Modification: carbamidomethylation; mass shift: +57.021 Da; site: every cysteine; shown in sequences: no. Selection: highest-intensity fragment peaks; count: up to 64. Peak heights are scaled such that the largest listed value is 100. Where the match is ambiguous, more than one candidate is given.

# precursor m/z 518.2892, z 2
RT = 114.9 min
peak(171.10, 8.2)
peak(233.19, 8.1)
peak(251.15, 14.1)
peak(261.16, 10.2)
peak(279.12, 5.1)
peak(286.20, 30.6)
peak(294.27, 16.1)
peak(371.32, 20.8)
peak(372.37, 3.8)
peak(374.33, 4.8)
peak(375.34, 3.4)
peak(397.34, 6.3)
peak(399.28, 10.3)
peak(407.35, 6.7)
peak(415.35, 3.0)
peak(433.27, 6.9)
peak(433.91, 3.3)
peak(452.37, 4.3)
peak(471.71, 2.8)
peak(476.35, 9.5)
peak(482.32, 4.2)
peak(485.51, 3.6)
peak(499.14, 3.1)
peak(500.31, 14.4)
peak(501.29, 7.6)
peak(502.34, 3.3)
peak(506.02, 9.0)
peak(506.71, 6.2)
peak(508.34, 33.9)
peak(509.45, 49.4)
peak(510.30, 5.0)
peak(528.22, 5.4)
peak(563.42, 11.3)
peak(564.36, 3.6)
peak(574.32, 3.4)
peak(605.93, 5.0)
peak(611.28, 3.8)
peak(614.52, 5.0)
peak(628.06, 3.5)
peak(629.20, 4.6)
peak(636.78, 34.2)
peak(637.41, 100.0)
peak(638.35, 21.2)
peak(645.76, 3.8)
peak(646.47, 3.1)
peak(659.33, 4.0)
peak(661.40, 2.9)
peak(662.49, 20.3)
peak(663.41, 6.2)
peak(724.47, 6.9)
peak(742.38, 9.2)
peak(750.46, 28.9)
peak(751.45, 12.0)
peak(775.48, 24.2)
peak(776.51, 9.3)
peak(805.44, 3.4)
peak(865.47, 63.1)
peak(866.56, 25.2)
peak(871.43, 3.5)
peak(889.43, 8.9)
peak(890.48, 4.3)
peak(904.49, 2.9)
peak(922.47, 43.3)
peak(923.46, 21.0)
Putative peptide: LGDLETLFK
P(correct): 99%
Other contenders: none
Modifications: none; Theoretical neutral mass: 1034.5648 Da; Cleavages seen: 8 of 8; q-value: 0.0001; Observed mass: 1034.564 Da
Ions assigned:
| m/z | ion |
|---|---|
| 171.10 | b(2) |
| 286.20 | b(3) |
| 294.27 | y(2) |
| 399.28 | b(4) |
| 407.35 | y(3) |
| 433.27 | y(7)++ |
| 500.31 | a(5) |
| 508.34 | y(4) |
| 509.45 | precursor-H2O++ |
| 528.22 | b(5) |
| 611.28 | b(6)-H2O |
| 629.20 | b(6) |
| 637.41 | y(5) |
| 638.35 | y(5) isotope |
| 724.47 | b(7)-H2O |
| 742.38 | b(7) |
| 750.46 | y(6) |
| 751.45 | y(6) isotope |
| 865.47 | y(7) |
| 866.56 | y(7) isotope |
| 871.43 | b(8)-H2O |
| 889.43 | b(8) |
| 890.48 | b(8) isotope |
| 904.49 | y(8)-H2O |
| 922.47 | y(8) |
| 923.46 | y(8) isotope |

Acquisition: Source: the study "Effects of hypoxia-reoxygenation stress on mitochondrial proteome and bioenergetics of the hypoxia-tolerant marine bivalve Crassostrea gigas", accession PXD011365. Organism: Magallana gigas. The sample: material: gill mitochondria; extract: phosphoprotein-enriched mitochondrial proteins. The protease used was trypsin. Note that fragmentation was by CID. Low-resolution MS/MS; allow 0.5 m/z on fragment masses.